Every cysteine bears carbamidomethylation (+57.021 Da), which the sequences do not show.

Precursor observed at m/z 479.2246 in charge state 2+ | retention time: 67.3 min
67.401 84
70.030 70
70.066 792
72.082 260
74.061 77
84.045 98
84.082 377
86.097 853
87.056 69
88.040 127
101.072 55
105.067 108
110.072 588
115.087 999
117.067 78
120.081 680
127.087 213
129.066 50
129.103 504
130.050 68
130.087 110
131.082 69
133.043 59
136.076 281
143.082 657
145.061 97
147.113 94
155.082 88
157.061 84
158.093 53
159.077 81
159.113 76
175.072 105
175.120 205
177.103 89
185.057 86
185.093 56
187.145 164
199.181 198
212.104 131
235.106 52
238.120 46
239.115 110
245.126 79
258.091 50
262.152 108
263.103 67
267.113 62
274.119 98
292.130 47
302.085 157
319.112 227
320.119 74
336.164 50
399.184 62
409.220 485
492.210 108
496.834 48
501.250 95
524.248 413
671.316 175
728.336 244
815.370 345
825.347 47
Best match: AASGFDFSR (almost certain, 99%)
Modified residues: none | Elemental formula: C42H60N12O14 | Calculated monoisotopic mass: 956.4352 Da | Intensity explained: 41% | Observed mass: 956.435 Da | Specificity: one end was not made by the enzyme | Residues the ladder does not order: none
Fragment annotation: 88.040 -> imm(D), 115.087 -> a2, 120.081 -> imm(F), 143.082 -> b2, 158.093 -> y1-NH3, 175.120 -> y1, 212.104 -> b3-H2O, 245.126 -> y2-NH3, 262.152 -> y2, 274.119 -> internal SGF-H2O, 292.130 -> internal SGF, 336.164 -> y5++, 399.184 -> y7-H2O++, 409.220 -> y3, 524.248 -> y4, 671.316 -> y5, 728.336 -> y6, 815.370 -> y7

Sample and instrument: Digest: trypsin. The peptide ions were fragmented by HCD; the mass spectrometer was Q Exactive HF.